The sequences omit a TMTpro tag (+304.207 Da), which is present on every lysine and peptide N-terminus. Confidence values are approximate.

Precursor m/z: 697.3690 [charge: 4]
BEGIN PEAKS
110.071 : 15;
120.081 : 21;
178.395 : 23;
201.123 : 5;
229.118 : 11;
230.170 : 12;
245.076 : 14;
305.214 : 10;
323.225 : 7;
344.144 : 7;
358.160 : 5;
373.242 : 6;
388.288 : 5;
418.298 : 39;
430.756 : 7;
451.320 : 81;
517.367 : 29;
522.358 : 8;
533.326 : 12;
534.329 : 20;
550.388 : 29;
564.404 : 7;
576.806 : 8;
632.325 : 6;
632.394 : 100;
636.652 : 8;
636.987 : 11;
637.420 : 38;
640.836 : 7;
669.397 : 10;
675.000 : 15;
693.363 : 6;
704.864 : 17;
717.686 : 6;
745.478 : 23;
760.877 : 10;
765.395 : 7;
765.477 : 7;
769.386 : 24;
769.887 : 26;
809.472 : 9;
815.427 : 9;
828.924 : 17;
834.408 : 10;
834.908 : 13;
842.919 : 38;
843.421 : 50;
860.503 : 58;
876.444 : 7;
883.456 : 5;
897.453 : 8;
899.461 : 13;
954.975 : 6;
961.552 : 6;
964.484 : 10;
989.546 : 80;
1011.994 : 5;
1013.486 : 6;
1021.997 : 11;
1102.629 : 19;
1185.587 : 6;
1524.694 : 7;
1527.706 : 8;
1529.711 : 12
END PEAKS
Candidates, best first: no confident match
Measured neutral mass: 2785.447 Da

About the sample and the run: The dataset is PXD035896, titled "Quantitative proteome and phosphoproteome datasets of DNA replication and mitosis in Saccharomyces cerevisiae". Sampled organism(s): Saccharomyces cerevisiae. Recorded for this sample: strain: W303; material: cells; genotype: wild type; medium: YEPD (yeast extract, peptone, glucose); method: TMT isobaric labelling. Peptides were produced with trypsin as the protease. The method of fragmentation was HCD.